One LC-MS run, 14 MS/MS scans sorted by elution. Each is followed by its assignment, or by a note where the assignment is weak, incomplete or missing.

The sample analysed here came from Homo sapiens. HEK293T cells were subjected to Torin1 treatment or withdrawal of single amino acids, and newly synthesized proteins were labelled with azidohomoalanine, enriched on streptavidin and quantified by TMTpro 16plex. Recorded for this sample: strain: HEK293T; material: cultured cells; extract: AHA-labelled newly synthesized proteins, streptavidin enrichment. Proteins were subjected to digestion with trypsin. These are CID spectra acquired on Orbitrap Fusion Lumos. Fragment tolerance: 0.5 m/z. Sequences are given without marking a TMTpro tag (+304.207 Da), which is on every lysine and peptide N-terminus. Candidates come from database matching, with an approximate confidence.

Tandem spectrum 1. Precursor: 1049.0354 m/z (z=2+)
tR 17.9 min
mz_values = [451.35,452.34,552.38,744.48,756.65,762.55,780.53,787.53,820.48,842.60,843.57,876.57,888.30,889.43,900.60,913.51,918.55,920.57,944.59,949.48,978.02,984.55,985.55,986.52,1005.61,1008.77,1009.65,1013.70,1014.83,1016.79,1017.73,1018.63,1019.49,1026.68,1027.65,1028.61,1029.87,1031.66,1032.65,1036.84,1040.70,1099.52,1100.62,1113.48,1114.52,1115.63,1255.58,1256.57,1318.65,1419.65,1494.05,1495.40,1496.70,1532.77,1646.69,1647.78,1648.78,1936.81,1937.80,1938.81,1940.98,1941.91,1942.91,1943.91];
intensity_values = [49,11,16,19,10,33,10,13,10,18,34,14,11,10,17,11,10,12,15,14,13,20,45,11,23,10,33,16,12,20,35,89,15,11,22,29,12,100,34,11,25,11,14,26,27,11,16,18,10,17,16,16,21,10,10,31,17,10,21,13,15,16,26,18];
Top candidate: TSSEASMDAAYLDK
Assignment confidence: fairly confident, 90%
Alternatives: none
Theoretical neutral mass: 2096.0593 Da; Precursor mass error: -1.4 ppm; From protein: ORC ubiquitin ligase 1 (OBI1, Q5W0B1); Residues: 524-537; Protein's organism: Homo sapiens; Observed mass: 2096.056 Da
Fragment matches:
  451.35 y1
  762.55 b5-H2O
  1113.48 b8
  984.55 y6
  842.60 y4
  1255.58 b10
  552.38 a3
  452.34 y1 isotope
  913.51 y5
  1099.52 y7
  1646.69 b13
  780.53 b5

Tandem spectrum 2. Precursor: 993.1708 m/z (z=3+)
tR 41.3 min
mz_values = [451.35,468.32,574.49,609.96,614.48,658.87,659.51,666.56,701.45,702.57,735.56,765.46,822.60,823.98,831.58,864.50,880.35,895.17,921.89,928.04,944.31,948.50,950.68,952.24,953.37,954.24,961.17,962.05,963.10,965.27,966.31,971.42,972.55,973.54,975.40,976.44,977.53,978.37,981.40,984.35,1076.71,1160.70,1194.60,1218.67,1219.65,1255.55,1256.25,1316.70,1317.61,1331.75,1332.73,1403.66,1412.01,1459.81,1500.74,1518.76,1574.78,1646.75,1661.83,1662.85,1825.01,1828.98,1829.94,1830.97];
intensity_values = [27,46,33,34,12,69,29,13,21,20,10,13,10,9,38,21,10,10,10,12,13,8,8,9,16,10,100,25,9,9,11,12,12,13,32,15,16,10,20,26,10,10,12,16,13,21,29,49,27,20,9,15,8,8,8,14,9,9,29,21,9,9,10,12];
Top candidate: YPPSQAQAALQDSPPEEYSYK
Assignment confidence: confident, 99%
Alternatives: none
Theoretical neutral mass: 2976.5002 Da; Precursor mass error: -3.2 ppm; From protein: Choline/ethanolamine transporter FLVCR1 (FLVCR1, Q9Y5Y0); Residues: 302-322; Protein's organism: Homo sapiens; Observed mass: 2976.491 Da
Fragment matches:
  658.87 y8^2+
  1316.70 y8
  468.32 b1
  831.58 b13^2+
  609.96 b9^2+
  574.49 b8^2+
  1661.83 b13
  1317.61 y8 isotope
  451.35 y1
  1662.85 b13 isotope
  864.50 y4
  701.45 y3
  1331.75 b10
  1218.67 b9
  1403.66 y9
  1518.76 y10
  1219.65 y7
  666.56 b10^2+
  614.48 y2
  880.35 y12^2+ or b14^2+
  822.60 b13-H2O^2+
  1076.71 b7
  823.98 y11^2+
  1646.75 y11
  1574.78 b12
  1332.73 b10 isotope
  1459.81 b11
  948.50 b6
  1500.74 y10-H2O

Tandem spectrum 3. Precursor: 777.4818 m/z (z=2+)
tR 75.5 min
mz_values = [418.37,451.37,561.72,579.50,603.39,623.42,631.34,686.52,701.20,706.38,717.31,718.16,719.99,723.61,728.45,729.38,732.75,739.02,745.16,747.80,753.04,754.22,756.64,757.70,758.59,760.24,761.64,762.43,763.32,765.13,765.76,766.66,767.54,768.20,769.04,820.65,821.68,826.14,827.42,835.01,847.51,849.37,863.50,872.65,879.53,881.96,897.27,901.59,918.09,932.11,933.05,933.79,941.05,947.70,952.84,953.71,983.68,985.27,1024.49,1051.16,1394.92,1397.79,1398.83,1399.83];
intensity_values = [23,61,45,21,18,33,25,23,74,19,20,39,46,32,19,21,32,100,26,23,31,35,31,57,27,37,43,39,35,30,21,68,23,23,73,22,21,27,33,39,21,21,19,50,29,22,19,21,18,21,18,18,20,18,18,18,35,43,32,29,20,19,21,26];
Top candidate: LLAMLEQK
Assignment confidence: fairly confident, 90%
Alternatives: none
Theoretical neutral mass: 1552.9508 Da; Precursor mass error: -1.1 ppm; From protein: Protein Spindly (SPDL1, Q96EA4); Residues: 319-326; Protein's organism: Homo sapiens; Observed mass: 1552.949 Da
Fragment matches:
  451.37 y1
  418.37 b1
  579.50 y2

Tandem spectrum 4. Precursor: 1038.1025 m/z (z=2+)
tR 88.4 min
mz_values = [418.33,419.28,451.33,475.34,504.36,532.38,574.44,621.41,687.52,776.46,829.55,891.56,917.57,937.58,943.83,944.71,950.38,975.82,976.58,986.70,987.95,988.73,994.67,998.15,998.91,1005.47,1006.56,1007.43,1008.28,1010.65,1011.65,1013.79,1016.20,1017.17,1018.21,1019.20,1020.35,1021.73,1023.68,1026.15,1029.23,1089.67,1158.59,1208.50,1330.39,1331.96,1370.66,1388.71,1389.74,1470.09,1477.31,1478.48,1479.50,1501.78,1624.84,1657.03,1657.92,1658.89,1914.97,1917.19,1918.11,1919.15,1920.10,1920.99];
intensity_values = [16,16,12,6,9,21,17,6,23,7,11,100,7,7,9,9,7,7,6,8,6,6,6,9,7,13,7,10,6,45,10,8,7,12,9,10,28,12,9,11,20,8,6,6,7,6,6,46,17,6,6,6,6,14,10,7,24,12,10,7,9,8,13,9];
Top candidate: LGVIPSDFSYAGLK
Assignment confidence: confident, 99%
Alternatives: none
Theoretical neutral mass: 2074.1960 Da; Precursor mass error: -2.7 ppm; From protein: Pseudouridylate synthase PUS7L (PUS7L, Q9H0K6); Residues: 325-338; Protein's organism: Homo sapiens; Observed mass: 2074.190 Da
Fragment matches:
  1388.71 y10
  1657.92 y13
  687.52 b4
  1029.23 p-H2O^2+
  1389.74 y10 isotope
  574.44 b3
  418.33 b1
  1501.78 y11
  451.33 y1
  1658.89 y13 isotope
  829.55 y13^2+
  1624.84 b13
  1089.67 y7
  986.70 b7
  475.34 b2
  621.41 y3
  1370.66 y10-H2O

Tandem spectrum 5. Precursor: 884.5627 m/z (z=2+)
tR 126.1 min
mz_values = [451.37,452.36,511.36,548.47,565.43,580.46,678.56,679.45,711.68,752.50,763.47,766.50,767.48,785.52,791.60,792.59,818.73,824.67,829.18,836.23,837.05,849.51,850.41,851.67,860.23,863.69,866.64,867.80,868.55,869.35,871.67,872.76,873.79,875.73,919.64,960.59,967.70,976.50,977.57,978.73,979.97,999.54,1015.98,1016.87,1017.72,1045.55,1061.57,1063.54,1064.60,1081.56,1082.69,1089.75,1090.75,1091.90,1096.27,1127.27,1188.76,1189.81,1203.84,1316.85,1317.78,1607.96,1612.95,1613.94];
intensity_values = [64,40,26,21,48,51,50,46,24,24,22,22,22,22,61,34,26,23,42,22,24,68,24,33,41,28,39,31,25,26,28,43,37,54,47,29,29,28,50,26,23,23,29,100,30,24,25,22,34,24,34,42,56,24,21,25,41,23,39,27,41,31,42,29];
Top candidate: FLLLQGLVEK
Assignment confidence: confident, 99%
Alternatives: none
Theoretical neutral mass: 1767.1155 Da; Precursor mass error: -2.7 ppm; From protein: U3 small nucleolar RNA-associated protein 15 homolog (UTP15, Q8TED0); Residues: 463-472; Protein's organism: Homo sapiens; Observed mass: 1767.111 Da
Fragment matches:
  849.51 y5
  451.37 y1
  791.60 b4
  1090.75 y7
  875.73 p-H2O^2+
  580.46 y2
  678.56 b3
  977.57 y6
  565.43 b2
  919.64 b5
  1089.75 b7
  1317.78 b9
  1188.76 b8
  1203.84 y8
  792.59 y4
  960.59 y6-NH3
  1316.85 y9
  978.73 y6 isotope
  850.41 y5 isotope
  1091.90 y7 isotope
  1189.81 b8 isotope

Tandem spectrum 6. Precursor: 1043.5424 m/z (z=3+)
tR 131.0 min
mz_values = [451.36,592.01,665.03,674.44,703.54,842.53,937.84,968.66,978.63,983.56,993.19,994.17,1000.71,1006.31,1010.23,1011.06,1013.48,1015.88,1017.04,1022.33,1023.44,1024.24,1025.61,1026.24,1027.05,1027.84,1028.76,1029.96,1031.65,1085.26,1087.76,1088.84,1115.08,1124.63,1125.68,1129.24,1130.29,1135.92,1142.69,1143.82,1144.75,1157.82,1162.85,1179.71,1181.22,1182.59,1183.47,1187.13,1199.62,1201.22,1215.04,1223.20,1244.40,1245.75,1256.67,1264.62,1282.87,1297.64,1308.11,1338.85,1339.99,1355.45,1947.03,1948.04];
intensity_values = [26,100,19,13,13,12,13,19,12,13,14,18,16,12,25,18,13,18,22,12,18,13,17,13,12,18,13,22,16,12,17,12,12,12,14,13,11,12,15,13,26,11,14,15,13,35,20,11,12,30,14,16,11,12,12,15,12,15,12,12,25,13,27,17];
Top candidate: GIDIPEVNWVLQYDPPSNASAFVHR
Assignment confidence: fairly confident, 90%
Alternatives: none
Theoretical neutral mass: 3127.6052 Da; Precursor mass error: +0.1 ppm; From protein: ATP-dependent RNA helicase DDX55 (DDX55, Q8NHQ9); Residues: 331-355; Protein's organism: Homo sapiens; Observed mass: 3127.605 Da
Fragment matches:
  592.01 y11^2+
  1182.59 y11
  1947.03 b14
  451.36 y8^2+
  1183.47 y11 isotope
  994.17 y17^2+
  1948.04 b14 isotope
  1142.69 b8
  1297.64 y12
  1162.85 b18-H2O^2+
  1125.68 b8-NH3
  703.54 b4
  1143.82 b8 isotope
  1115.08 b17^2+
  1124.63 b8-H2O
  842.53 y15-H2O^2+

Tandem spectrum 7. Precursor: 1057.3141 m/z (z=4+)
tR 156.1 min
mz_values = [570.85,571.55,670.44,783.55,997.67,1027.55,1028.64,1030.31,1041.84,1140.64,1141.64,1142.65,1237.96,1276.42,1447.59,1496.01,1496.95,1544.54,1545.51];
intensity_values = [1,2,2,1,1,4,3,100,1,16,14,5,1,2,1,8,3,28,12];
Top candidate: TTYLEDLPPPPEYELAPSKLEEEVDDVFLIR
Assignment confidence: tentative, 60%
Alternatives: none of these - tentative, 40%
Observed mass: 4225.227 Da
Fragment matches:
  1140.64 b7
  1141.64 b7 isotope
  1027.55 b6
  1028.64 b6 isotope
  1276.42 y19-H2O^2+
  670.44 b3
  783.55 b4

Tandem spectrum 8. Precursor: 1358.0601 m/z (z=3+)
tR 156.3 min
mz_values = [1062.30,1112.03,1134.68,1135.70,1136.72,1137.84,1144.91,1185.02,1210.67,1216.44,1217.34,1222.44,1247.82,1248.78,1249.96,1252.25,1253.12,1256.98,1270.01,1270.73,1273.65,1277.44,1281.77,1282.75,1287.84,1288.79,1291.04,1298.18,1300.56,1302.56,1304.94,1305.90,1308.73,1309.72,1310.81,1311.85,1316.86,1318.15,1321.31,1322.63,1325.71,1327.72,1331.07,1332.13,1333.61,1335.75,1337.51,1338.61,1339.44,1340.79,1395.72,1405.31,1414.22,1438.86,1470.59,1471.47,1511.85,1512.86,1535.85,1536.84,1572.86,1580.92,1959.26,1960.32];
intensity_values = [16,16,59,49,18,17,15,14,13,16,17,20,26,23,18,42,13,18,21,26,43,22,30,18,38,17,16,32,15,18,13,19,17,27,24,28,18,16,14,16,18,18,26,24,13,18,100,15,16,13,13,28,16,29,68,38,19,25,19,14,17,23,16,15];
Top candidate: LLSYQTSLVSDGETWHVM[+15.9949]GISSLLPSLEAWK
Assignment confidence: fairly confident, 90%
Alternatives: none
Theoretical neutral mass: 4071.1524 Da; Precursor mass error: +1.5 ppm; From protein: D-3-phosphoglycerate dehydrogenase (PHGDH, O43175); Residues: 492-522; Protein's organism: Homo sapiens; Observed mass: 4071.158 Da
Fragment matches:
  1134.68 y7
  1135.70 y7 isotope
  1309.72 b9
  1247.82 y8
  1310.81 b9 isotope
  1248.78 y8 isotope
  1270.01 b20^2+
  1511.85 b11
  1210.67 b8

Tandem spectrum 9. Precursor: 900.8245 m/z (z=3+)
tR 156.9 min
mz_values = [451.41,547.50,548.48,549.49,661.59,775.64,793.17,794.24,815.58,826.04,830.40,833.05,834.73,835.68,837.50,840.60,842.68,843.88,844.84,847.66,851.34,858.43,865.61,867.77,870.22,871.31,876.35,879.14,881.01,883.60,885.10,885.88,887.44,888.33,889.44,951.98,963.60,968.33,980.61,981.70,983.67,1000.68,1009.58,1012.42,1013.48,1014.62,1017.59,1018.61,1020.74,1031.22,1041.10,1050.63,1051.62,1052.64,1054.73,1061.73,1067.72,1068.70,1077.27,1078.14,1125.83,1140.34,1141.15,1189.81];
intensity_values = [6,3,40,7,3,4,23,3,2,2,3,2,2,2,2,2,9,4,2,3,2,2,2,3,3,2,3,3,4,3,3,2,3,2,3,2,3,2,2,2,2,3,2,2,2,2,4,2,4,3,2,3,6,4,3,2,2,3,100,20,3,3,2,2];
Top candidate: ILDMGFADTMNAVIENLPK
Assignment confidence: fairly confident, 90%
Alternatives: none
Theoretical neutral mass: 2699.4523 Da; Precursor mass error: -0.2 ppm; From protein: Probable ATP-dependent RNA helicase DDX10 (DDX10, Q13206); Residues: 227-245; Protein's organism: Homo sapiens; Observed mass: 2699.452 Da
Fragment matches:
  1077.27 b17^2+
  548.48 y2
  793.17 b12^2+
  842.68 b13^2+
  549.49 y2 isotope
  451.41 y1
  775.64 y4
  661.59 y3
  1000.68 y6-NH3
  981.70 b6

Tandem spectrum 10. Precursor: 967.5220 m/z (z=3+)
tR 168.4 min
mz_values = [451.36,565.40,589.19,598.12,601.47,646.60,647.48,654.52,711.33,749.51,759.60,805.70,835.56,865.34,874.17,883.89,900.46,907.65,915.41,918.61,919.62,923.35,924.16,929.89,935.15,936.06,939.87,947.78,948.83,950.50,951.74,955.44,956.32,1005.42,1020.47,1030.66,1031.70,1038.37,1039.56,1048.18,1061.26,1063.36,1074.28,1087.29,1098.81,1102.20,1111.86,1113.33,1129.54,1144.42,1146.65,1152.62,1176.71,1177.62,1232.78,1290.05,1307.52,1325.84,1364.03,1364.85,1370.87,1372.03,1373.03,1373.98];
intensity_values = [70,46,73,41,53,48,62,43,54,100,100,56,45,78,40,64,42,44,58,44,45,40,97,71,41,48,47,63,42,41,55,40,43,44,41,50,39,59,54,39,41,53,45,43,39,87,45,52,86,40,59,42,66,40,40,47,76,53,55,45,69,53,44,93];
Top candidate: TSLTQETELLESLLQEVEHQLR
Assignment confidence: tentative, 60%
Alternatives: none of these - tentative, 40%
Observed mass: 2899.544 Da
Fragment matches:
  1307.52 b20^2+ or b9
  1038.37 y8
  1364.03 b21^2+
  835.56 b5
  918.61 y15^2+

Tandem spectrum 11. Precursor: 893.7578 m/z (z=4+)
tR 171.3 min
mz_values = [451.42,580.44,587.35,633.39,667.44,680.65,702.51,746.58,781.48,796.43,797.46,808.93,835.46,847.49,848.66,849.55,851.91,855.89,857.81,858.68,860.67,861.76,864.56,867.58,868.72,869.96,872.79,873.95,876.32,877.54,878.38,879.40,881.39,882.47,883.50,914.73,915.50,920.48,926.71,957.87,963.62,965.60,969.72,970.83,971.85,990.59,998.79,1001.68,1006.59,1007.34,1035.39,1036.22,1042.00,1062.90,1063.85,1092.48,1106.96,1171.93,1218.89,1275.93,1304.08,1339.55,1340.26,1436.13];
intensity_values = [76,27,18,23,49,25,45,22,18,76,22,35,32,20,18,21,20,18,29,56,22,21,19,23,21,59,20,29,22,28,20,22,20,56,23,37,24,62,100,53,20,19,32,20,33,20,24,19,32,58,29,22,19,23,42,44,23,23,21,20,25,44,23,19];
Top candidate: SLEAIELGLGEAQVILALSSHLGAVESEK
Assignment confidence: fairly confident, 90%
Alternatives: none
Theoretical neutral mass: 3571.0006 Da; Precursor mass error: +0.4 ppm; From protein: Kinesin light chain 2 (KLC2, Q9H0B6); Residues: 64-92; Protein's organism: Homo sapiens; Observed mass: 3571.002 Da
Fragment matches:
  451.42 y1
  796.43 y4
  667.44 y3
  1339.55 b24^2+
  914.73 b15^2+
  1006.59 b17^2+
  877.54 y5-H2O
  580.44 y2
  1304.08 b23^2+
  1106.96 b19^2+
  1171.93 y20^2+
  797.46 y4 isotope
  1218.89 b21^2+
  878.38 y5-H2O isotope

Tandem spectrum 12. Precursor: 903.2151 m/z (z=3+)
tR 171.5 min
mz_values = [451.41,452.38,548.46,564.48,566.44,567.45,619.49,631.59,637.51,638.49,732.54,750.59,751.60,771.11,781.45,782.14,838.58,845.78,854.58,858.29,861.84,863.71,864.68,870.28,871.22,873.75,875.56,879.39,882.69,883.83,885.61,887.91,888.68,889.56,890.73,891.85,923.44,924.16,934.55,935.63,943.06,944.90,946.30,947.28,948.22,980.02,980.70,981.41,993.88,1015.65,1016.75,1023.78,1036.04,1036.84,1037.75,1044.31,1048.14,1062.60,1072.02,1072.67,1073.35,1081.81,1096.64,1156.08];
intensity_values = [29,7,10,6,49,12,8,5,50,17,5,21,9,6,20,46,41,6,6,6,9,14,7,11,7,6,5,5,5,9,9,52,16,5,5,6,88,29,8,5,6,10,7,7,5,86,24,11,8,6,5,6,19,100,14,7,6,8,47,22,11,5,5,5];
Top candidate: LVTSPNFVVTQALVALLADK
Assignment confidence: fairly confident, 90%
Alternatives: none
Theoretical neutral mass: 2706.6181 Da; Precursor mass error: +2.0 ppm; From protein: Probable E3 ubiquitin-protein ligase HERC1 (HERC1, Q15751); Residues: 3326-3345; Protein's organism: Homo sapiens; Observed mass: 2706.623 Da
Fragment matches:
  923.44 b15^2+
  980.02 b16^2+
  887.91 b14^2+
  637.51 y3
  566.44 y2
  1072.02 b18^2+
  451.41 y1
  750.59 y4
  781.45 b12^2+
  638.49 y3 isotope
  863.71 y5
  567.45 y2 isotope
  944.90 y15-H2O^2+
  548.46 y2-H2O
  751.60 y4 isotope
  619.49 y3-H2O
  864.68 y5 isotope
  452.38 y1 isotope
  732.54 y4-H2O

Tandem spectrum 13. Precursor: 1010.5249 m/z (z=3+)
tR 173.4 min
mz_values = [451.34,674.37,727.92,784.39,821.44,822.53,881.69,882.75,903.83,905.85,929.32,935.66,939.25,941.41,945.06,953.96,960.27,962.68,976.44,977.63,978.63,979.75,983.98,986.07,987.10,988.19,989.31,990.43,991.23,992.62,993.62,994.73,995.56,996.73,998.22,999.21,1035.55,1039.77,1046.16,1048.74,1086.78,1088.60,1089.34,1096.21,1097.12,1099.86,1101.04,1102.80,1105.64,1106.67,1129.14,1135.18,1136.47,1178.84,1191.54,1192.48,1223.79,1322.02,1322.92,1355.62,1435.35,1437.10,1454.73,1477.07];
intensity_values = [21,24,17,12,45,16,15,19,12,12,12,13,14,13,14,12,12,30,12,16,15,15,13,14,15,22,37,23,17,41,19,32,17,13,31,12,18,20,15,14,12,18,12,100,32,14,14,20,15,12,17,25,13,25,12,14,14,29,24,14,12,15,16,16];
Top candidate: AEEITSDAAYVIQDLATLFEELQR
Assignment confidence: fairly confident, 90%
Alternatives: none
Theoretical neutral mass: 3028.5566 Da; Precursor mass error: -1.2 ppm; From protein: HEAT repeat-containing protein 1 (HEATR1, Q9H583); Residues: 963-986; Protein's organism: Homo sapiens; Observed mass: 3028.553 Da
Fragment matches:
  1096.21 b18-H2O^2+
  821.44 y6
  989.31 b16-H2O^2+
  998.22 b16^2+
  962.68 b15^2+
  1178.84 b19^2+
  674.37 y5
  1088.60 y9-H2O
  1035.55 y8
  1454.73 b11
  822.53 y6 isotope
  1192.48 b9
  1355.62 b10
  935.66 b6
  784.39 b12^2+

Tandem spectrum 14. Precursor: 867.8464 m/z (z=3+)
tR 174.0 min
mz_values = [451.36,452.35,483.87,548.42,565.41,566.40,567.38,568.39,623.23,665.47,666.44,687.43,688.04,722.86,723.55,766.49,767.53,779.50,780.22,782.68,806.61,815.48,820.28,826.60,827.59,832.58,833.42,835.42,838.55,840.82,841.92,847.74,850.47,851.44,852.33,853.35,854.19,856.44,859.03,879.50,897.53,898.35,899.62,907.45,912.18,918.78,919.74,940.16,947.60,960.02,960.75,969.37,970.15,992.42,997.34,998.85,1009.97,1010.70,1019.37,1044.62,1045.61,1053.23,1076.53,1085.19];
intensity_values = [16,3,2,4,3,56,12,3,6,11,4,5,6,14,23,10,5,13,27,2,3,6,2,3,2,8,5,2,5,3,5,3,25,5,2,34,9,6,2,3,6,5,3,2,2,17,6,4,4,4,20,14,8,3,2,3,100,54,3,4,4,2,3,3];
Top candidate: VIPLVTGFIEALFMTVDK
Assignment confidence: fairly confident, 90%
Alternatives: none
Theoretical neutral mass: 2600.5149 Da; Precursor mass error: +1.0 ppm; From protein: Small subunit processome component 20 homolog (UTP20, O75691); Residues: 536-553; Protein's organism: Homo sapiens; Observed mass: 2600.517 Da
Fragment matches:
  1009.97 b16-H2O^2+
  566.40 y2
  853.35 b13^2+
  918.78 b14^2+
  451.36 y1
  969.37 b15^2+
  722.86 b11^2+
  779.50 b12^2+
  567.38 y2 isotope
  665.47 y3
  766.49 y4
  897.53 y5
  767.53 y4 isotope
  548.42 y2-H2O
  1044.62 y6
  666.44 y3 isotope
  826.60 b5
  452.35 y1 isotope